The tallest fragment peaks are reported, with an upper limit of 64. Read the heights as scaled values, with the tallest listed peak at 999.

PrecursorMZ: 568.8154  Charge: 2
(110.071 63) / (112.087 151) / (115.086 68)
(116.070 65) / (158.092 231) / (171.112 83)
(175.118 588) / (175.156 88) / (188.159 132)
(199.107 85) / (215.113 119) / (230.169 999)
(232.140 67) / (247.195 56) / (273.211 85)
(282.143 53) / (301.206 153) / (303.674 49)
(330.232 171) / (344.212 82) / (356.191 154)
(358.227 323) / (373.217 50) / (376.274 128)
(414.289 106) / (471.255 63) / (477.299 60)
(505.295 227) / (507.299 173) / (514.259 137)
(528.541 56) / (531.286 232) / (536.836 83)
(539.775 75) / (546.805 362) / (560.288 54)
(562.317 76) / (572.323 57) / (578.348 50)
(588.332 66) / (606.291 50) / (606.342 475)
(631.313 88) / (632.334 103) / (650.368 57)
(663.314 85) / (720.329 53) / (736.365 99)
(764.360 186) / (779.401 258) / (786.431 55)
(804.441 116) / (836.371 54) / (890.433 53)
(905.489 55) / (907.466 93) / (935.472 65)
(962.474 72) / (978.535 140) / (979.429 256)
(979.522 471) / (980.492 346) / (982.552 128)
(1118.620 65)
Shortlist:
1. [TMT6plex]-QFTPTTGR (prob. 99%)
Calculated mass: 1135.6189 Da; Error: -2.3 ppm; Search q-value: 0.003; Neutral mass: 1135.616 Da
Assigned peaks: Imm-R-NH3 = 112.087, y1-NH3 = 158.092, y1 = 175.118, y2-NH3 = 215.113, whole tag = 230.169, y2 = 232.140, a1 = 330.232, b1 = 358.227, a2 = 477.299, b2 = 505.295, y5-NH3 = 514.259, y5 = 531.286, a3 = 578.348, b3-H2O = 588.332, b3 = 606.342, y6 = 632.334, y7 = 779.401, b5-H2O = 786.431, b5 = 804.441, b6 = 905.489

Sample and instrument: This sample is of Nematostella vectensis origin. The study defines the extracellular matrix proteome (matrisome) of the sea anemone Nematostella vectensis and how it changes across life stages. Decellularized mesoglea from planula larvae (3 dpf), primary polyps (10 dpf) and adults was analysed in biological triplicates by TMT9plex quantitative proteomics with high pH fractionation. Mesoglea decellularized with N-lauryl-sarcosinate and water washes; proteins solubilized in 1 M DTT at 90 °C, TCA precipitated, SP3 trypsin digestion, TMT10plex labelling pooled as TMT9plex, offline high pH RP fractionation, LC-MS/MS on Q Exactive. Sample details: material: decellularized mesoglea (extracellular matrix). Digestion was done with trypsin. Instrument: Q Exactive.